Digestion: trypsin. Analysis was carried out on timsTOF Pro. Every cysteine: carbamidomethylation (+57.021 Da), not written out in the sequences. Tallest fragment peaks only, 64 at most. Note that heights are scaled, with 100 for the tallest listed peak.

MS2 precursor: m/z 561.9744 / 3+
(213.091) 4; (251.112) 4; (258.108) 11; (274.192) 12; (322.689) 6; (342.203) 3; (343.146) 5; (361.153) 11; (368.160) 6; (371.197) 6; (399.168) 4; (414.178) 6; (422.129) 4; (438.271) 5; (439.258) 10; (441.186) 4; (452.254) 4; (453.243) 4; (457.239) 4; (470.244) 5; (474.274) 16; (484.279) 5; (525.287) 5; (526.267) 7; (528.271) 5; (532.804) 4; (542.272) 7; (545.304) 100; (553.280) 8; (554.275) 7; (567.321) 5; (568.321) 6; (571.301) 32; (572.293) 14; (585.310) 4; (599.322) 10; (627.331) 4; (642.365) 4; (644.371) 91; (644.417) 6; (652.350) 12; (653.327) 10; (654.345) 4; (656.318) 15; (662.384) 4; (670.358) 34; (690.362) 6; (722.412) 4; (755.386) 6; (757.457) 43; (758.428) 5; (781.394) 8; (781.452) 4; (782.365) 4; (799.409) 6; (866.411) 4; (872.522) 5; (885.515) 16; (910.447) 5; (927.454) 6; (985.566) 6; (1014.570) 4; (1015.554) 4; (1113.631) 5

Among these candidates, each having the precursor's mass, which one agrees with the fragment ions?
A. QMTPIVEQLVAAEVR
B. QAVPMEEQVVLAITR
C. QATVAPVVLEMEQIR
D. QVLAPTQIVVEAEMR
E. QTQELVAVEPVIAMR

(A)
Matches among the b and y ions: 15 for A, 1 for B, 1 for C, 0 for D and 1 for E.

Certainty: very high, 99%
Identified fragments:
mz,ion
274.192,y2 +VR
474.274,y4 +AE
545.304,y5 +A
644.371,y6 +V
322.689,y6(2+)
757.457,y7 +L
885.515,y8 +Q
1014.570,y9 +E
1113.631,y10 +V
662.384,y12(2+) +PI
361.153,b3 +QMT
571.301,b5 +PI
670.358,b6 +V
799.409,b7 +E
927.454,b8 +Q
457.239,y4-17
528.271,y5-17
343.146,b3-18
441.186,b4-17
553.280,b5-18
554.275,b5-17
652.350,b6-18
653.327,b6-17
781.394,b7-18
782.365,b7-17
910.447,b8-17
642.365,a6
258.108,int EQ
342.203,int IVE
439.258,int PIVE